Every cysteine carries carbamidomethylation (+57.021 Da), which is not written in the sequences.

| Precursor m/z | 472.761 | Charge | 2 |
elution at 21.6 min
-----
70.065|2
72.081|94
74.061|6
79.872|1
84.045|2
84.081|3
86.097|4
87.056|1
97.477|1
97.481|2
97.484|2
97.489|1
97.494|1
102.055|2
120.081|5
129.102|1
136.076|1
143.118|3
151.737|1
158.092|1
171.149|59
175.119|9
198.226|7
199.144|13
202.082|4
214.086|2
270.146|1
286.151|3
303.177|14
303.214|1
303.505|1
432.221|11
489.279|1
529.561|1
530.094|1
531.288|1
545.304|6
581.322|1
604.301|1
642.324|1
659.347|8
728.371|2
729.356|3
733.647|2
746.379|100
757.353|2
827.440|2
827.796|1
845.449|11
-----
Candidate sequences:
* VVSNIEQR (0.99)
Molecular formula: C39H69N13O14; Matched intensity: 86%; Bond coverage: 7 of 7; Protein match: 14-3-3 protein, putative (G4LWW0); Location: 73-80; Protein's organism: Schistosoma mansoni; Measured neutral mass: 943.507 Da; Order taken from the database: none
Assignments:
imm. V	72.081
imm. E-H2O	84.045
imm. L/I	86.097
imm. N	87.056
imm. E	102.055
y1-NH3	158.092
a2	171.149
y1	175.119
b2	199.144
SN internal	202.082
y2-NH3	286.151
y2	303.177
y3	432.221
y4	545.304
y5-NH3	642.324
y5	659.347
y6-H2O	728.371
y6-NH3	729.356
y6	746.379
y7-H2O	827.440
y7	845.449

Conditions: The specimen is from Schistosoma mansoni. Conditions of this sample: material: esophageal fragment; time: adult, 45 days after mouse infection. Digest: trypsin.